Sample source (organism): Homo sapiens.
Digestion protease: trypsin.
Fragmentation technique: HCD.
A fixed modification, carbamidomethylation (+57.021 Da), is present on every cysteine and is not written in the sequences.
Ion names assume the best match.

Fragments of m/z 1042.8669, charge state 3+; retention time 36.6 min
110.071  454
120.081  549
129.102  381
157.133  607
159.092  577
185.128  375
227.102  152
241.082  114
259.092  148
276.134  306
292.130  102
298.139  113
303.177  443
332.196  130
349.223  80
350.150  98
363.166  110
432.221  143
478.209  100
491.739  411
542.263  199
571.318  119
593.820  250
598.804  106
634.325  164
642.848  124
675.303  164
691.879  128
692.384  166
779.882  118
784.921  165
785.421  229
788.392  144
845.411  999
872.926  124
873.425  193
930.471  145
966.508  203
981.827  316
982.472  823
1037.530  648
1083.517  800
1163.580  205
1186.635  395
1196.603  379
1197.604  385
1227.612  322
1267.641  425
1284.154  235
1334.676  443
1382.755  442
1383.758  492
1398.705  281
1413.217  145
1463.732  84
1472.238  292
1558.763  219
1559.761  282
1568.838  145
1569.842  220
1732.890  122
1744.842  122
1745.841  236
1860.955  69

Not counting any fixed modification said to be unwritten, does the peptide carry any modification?
Negative.

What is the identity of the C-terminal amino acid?
Arginine, R.

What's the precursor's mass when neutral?
Applying (m/z − 1.00728) × 3 yields 3125.579 Da.

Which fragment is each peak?
y2 at 303.18 | y3 at 432.22 | y5 at 675.30 | y6 at 788.39 | y7 at 845.41 | y8 at 982.47 | y8^2 at 491.74 | y9 at 1083.52 | y9^2 at 542.26 | y10 at 1196.60 | y10^2 at 598.80 | y11 at 1267.64 | y11^2 at 634.33 | y13 at 1558.76 | y13^2 at 779.88 | y14 at 1744.84 | y14^2 at 872.93 | b2 at 185.13 | b3 at 332.20 | b10 at 1186.64 | b10^2 at 593.82 | b12 at 1382.76 | b12^2 at 691.88 | b13 at 1568.84 | b13^2 at 784.92 | b7-NH3 at 785.42 | a2 at 157.13 | int. EE-H2O at 241.08 | int. EE at 259.09 | int. FQ at 276.13 | int. YQ at 292.13 | int. WY at 350.15 | int. YQA at 363.17 | int. WYQ at 478.21 | immonium H at 110.07 | immonium F at 120.08 | immonium W at 159.09 | b12^2 isotope at 692.38 | y14^2 isotope at 873.43 | y10 isotope at 1197.60 | b12 isotope at 1383.76 | y13 isotope at 1559.76 | b13 isotope at 1569.84 | y14 isotope at 1745.84

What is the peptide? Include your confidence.
AIFQTIQNRNPVWYQALTHGLNEEQR
Confidence in the match: 99%
Alternatives: none